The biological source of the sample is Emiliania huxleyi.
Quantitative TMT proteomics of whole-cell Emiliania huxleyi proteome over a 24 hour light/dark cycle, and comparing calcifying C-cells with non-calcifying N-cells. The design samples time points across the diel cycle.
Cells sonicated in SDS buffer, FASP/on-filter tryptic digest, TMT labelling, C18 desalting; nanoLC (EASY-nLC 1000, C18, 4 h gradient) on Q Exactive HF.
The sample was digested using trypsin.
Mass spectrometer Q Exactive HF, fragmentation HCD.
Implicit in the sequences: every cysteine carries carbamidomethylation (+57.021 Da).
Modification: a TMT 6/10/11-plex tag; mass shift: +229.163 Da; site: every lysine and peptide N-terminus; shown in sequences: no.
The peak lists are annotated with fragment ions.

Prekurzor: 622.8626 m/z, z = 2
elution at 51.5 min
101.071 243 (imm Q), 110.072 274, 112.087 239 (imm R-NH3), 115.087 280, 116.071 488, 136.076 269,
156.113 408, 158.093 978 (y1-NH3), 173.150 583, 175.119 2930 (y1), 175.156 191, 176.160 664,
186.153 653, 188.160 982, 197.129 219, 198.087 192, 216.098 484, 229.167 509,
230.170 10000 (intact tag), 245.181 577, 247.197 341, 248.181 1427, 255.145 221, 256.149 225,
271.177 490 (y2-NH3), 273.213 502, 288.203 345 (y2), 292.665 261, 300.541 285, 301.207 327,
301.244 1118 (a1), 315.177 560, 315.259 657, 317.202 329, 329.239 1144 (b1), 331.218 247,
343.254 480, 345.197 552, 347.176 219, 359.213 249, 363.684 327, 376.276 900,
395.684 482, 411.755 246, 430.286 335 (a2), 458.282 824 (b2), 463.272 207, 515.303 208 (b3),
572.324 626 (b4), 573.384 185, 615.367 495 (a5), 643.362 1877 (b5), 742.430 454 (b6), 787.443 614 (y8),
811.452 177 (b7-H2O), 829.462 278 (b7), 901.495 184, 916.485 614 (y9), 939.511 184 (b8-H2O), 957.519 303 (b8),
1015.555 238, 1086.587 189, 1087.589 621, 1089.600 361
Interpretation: VEGGAVSQIR
Conf.: 0.99
Mods: only the fixed ones
Precursor error: +1.5 ppm
Intensity explained: 58%
Backbone bonds with an ion: 9 of 9
Protein: Thioredoxin domain-containing protein (EMIHUDRAFT_436388, R1C5C5)
Protein's organism: Emiliania huxleyi
Measured neutral mass: 1243.711 Da
Residues the ladder does not order: none